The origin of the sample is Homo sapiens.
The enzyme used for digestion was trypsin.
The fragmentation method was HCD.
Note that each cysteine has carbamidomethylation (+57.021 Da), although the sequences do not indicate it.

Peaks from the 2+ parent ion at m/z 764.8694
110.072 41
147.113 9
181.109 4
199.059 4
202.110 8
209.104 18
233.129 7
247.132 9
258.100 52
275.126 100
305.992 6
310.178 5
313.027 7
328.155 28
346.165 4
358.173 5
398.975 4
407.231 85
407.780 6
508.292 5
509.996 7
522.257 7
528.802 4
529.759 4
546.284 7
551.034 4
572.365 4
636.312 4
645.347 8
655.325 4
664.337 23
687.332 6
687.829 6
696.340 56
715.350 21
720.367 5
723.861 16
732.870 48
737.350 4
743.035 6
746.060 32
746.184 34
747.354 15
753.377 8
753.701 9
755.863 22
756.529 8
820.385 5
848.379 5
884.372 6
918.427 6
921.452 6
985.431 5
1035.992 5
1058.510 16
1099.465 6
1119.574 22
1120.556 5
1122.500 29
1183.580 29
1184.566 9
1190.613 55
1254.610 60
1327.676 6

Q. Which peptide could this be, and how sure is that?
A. HHASLVM(+15.99)SQDPYK - 99%

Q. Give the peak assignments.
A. immonium H at 110.072, y1 at 147.113, int(HA-CO) at 181.109, int(HA) at 209.104, a2 at 247.132, b2 at 275.126, y2 at 310.178, b3-H2O at 328.155, b3 at 346.165, y3 at 407.231, y4 at 522.257, b5 at 546.284, b6 at 645.347, y12-CH4SO^2+ at 664.337, y12-H2O^2+ at 687.332, y12-NH3^2+ at 687.829, y12^2+ at 696.340, precursor-CH4SO^2+ at 732.870, y6 at 737.350, precursor-H2O^2+ at 755.863, y7-CH4SO at 820.385, y7 at 884.372, b10-CH4SO at 1058.510, y10-CH4SO at 1119.574, b10 at 1122.500, y10 at 1183.580, y11-CH4SO at 1190.613, y11 at 1254.610, y12-CH4SO at 1327.676

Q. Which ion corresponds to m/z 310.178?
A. At m/z 310.178 the ion is y2, which denotes the last 2 residues (YK), charge 1+.

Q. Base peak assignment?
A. mz=275.126; ion=b2; description=the first 2 residues (HH), charge 1+

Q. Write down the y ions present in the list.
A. y1, y2, y3, y4, y6, y7, y10, y11 and y12.